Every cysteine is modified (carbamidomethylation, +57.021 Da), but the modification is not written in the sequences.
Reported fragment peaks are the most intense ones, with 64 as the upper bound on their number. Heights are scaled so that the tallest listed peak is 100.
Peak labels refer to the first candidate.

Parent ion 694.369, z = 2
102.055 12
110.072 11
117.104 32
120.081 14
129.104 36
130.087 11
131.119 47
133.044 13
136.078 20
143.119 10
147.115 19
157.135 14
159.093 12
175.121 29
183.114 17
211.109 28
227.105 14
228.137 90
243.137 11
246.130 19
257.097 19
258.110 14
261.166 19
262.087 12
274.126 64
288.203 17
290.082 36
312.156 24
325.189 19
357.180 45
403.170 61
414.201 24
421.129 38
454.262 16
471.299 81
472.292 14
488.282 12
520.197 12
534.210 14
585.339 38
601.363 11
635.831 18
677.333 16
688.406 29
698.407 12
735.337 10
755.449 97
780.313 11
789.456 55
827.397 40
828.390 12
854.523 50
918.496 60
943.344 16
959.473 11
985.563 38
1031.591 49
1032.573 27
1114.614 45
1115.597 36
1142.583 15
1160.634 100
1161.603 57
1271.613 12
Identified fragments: {"y1": 147.115, "y4": 471.299, "y5": 585.339, "y7": 755.449, "y8": 854.523, "y9": 985.563, "y10": 1114.614, "b2": 274.126, "b3": 403.170, "b4": 534.210, "y1-H2O": 129.104, "y1-NH3": 130.087, "a2": 246.130, "int INP": 325.189, "int CEM": 421.129, "int CEMV": 520.197, "immonium E": 102.055, "immonium C(cam)": 133.044}
Best candidate: ICEMVGINPLNK, 99%
Molecular formula: C59H102N16O18S2
Calculated mass: 1386.6999 Da
Bonds covered: 7 of 11
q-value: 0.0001
Species: Homo sapiens
Precursor neutral mass: 1386.723 Da
Order not shown by the fragments: I1-C2, G6-I7, P9-N11
Further peaks fit a co-eluting peptide: VQELETSLAELR, 2+, precursor 694.39. Ions: y1 175.121, b2 228.137, b3 357.180, y6 688.406, y7 789.456, y8 918.496, y9 1031.591, y10 1160.634

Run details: The sample derives from Homo sapiens. Sample conditions: strain: HK-2; material: cells. The enzyme used for digestion was trypsin. Tandem mass spectra were obtained on Q Exactive by means of HCD fragmentation.